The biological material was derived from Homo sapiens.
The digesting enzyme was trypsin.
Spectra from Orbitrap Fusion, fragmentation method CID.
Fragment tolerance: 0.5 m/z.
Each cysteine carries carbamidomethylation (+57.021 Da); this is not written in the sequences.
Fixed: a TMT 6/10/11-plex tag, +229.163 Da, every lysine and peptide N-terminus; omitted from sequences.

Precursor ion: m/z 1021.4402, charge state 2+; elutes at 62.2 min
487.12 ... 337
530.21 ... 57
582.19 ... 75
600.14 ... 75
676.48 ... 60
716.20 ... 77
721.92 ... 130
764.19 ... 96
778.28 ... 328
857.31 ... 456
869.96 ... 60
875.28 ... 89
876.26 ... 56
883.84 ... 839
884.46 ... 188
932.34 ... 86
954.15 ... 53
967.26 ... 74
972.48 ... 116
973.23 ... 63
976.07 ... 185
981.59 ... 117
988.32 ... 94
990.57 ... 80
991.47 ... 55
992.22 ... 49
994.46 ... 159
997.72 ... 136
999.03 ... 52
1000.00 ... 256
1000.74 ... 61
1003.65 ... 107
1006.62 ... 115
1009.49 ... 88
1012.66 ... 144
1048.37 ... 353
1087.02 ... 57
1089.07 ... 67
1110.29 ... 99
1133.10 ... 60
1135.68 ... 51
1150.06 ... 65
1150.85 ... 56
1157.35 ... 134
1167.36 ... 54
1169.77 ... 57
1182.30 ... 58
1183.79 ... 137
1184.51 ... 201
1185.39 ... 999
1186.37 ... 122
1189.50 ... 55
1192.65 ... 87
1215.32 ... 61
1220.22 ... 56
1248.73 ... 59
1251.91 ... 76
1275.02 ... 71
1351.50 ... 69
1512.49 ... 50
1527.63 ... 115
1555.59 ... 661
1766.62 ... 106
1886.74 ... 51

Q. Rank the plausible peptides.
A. GSGVGECGDHPCLPNPC
P(correct): 99%
Runners-up: n/a

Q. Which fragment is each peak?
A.
487.12	y4
530.21	b4
582.19	y5-H2O
600.14	y5
716.20	b6
721.92	b12++
778.28	b13++
857.31	y7
883.84	b15++
932.34	b16++
994.46	y8
1012.66	parent-H2O++
1048.37	b9
1167.36	b10-H2O
1185.39	b10
1186.37	b10 isotope
1512.49	y13
1527.63	a13
1555.59	b13
1766.62	b15

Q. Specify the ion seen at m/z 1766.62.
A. The m/z 1766.62 peak is b15, meaning the first 15 residues (GSGVGECGDHPCLPN), charge 1+.

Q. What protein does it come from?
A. Agrin (AGRN, O00468), residues 1542 to 1558.